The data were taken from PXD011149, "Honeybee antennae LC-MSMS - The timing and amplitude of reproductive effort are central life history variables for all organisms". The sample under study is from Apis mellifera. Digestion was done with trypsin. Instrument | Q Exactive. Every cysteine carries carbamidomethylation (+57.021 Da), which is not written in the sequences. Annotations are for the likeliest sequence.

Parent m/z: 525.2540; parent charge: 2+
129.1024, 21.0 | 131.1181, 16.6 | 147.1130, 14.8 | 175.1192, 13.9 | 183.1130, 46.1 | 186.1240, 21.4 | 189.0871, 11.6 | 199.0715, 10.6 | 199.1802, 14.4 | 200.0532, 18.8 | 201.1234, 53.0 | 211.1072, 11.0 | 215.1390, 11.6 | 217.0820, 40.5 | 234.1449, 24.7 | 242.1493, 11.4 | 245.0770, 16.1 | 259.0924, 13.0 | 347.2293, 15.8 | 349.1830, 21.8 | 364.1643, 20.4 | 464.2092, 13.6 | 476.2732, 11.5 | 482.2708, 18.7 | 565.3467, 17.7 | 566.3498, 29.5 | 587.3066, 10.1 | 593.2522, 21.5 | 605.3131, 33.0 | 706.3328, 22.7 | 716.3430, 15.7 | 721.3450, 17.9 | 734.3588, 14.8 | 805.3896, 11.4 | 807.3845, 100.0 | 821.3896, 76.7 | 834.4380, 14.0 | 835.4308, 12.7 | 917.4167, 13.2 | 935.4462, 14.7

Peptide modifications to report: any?
Negative.

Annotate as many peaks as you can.
y1+ (147.11), y2+ (234.14), y3+ (347.23), y4+ (476.27), y5+ (605.31), y6+ (734.36), y7+ (821.39), y1-H2O+ (129.10), y5-H2O+ (587.31), y6-H2O+ (716.34), b2-H2O+ (211.11), a2+ (201.12)

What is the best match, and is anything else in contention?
{"EVSEEELSK": 0.99}
Probably mixed in: IQTLEDSSR, 2+, precursor 524.77. Ions: y1+ (175.12), b2+ (242.15), y3+ (349.18), y4+ (464.21), y5+ (593.25), y6+ (706.33), y7+ (807.38), y8+ (935.45)